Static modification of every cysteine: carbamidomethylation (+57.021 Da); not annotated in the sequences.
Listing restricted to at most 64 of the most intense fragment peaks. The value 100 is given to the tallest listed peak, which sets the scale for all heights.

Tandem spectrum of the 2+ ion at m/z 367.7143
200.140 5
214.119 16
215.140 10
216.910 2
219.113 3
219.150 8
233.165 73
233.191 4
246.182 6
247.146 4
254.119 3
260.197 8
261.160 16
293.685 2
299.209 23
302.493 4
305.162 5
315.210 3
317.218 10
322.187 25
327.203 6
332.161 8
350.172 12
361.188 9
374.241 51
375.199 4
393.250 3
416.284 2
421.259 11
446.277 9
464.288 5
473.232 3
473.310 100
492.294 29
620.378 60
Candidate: NFVGKVA
Estimated confidence: 0.95
Mods: none; Molecular formula: C34H55N9O9; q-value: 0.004; Order taken from the database: K5-A7
Ion assignments:
y_3 317.218
y_4 374.241
y_5 473.310
y_6 620.378
b_3 361.188
y_3-H2O 299.209
int FV-CO 219.150
int FV 247.146

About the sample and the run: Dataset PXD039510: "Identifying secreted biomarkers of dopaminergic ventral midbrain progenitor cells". Species: Homo sapiens. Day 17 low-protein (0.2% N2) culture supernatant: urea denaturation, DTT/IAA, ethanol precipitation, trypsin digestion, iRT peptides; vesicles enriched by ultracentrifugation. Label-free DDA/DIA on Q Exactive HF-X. Sample conditions: method: label-free LC-MS/MS, Q Exactive HF-X. Proteins were subjected to digestion with trypsin. The fragmentation method was HCD.